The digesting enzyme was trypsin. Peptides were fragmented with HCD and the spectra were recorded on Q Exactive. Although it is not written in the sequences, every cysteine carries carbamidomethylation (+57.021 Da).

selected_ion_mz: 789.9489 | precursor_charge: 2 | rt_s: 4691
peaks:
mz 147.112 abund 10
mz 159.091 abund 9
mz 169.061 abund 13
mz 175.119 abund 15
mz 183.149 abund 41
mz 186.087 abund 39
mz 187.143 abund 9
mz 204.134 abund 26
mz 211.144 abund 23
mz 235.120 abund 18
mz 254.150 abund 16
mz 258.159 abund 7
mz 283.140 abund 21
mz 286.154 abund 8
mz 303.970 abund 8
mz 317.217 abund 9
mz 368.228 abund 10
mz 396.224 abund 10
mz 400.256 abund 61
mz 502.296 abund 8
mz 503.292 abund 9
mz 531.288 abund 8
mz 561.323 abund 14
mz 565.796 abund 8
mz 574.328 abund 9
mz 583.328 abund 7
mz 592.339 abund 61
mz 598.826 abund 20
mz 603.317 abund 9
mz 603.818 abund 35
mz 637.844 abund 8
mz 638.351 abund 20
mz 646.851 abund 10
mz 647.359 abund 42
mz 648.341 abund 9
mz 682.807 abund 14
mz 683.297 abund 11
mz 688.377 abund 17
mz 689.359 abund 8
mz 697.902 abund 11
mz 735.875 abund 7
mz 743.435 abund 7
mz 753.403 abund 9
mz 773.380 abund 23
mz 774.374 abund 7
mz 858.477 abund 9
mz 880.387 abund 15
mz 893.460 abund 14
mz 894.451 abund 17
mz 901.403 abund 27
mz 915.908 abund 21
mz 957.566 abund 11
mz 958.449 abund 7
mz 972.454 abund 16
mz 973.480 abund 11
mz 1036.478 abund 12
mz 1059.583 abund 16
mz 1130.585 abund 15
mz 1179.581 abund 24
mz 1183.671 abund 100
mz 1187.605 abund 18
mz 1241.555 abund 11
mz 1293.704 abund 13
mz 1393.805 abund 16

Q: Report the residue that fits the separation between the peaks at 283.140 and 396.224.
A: Gap 113.084: leucine or isoleucine (L/I), residue mass 113.084.

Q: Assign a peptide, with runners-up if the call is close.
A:
  GQPLPETLQLAVQGK | 0.99

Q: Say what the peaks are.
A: 147.112: y1; 204.134: y2; 502.296: y5; 743.435: y7; 957.566: y9; 1183.671: y11; 592.339: y11++; 1393.805: y13; 186.087: b2; 283.140: b3; 396.224: b4; 583.328: y11-H2O++; 169.061: b2-NH3; 1059.583: b10-H2O; 368.228: a4

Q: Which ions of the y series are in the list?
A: y1, y2, y5, y7, y9, y11 and y13.

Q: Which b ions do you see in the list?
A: b2, b3 and b4.

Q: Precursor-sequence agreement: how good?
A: Referenced to the computed m/z of 789.9461, the error is +3.5 ppm.